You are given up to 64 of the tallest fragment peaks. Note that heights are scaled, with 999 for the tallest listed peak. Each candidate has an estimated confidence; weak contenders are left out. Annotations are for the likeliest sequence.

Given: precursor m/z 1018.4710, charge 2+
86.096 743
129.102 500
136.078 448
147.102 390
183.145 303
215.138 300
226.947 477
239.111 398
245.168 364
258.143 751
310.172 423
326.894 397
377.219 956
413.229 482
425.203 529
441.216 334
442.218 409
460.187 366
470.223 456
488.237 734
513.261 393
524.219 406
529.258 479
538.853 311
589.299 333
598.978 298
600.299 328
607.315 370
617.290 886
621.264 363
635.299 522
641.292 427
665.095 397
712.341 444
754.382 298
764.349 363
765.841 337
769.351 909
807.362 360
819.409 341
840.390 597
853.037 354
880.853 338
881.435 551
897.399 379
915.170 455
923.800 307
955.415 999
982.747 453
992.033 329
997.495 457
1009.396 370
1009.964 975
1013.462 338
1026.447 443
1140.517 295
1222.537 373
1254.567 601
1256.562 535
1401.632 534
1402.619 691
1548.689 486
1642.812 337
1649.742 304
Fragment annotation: 310.172 y2 +YK; 441.216 y3 +M; 641.292 y5 +EA; 712.341 y6 +A; 769.351 y7 +G; 840.390 y8 +A; 955.415 y9 +D; 1026.447 y10 +A; 1254.567 y12 +DL; 1401.632 y13 +F; 1548.689 y14 +F; 1649.742 y15 +T; 258.143 b3 +SGI; 488.237 b5 +ET; 635.299 b6 +F; 897.399 b8 +FD; 129.102 y1-H2O; 765.841 y14-H2O(2+); 470.223 b5-H2O; 617.290 b6-H2O; 764.349 b7-H2O; 1009.964 precursor-NH3(2+); 86.096 imm(L/I); 136.078 imm(Y)
Plausible peptides: {"SGIETFFDLADAGAEAMYK": "99%"}
Modified residues: none
Error: +1.5 ppm
Intensity explained: 46%
Bonds covered: 14 of 18
Observed mass: 2034.927 Da
Order not fixed by the main ion series: S1-I3, E15-A16, Y18-K19

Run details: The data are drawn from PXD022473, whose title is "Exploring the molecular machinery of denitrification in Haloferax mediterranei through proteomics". Sampled organism(s): Haloferax mediterranei ATCC 33500. Recorded for this sample: strain: R-4 (ATCC 33500); material: membrane fraction (detergent micelles); genotype: wild type; treatment: anaerobic with 50 mM nitrate (denitrifying); time: 6 days anaerobic incubation; medium: 20% salt water with 0.5% yeast extract; extract: Triton X-100 solubilised membrane proteins; method: reversed-phase peptide LC, positive ESI QTOF, Auto MS/MS. The peptides result from digestion with trypsin. MS/MS fragmentation: CID.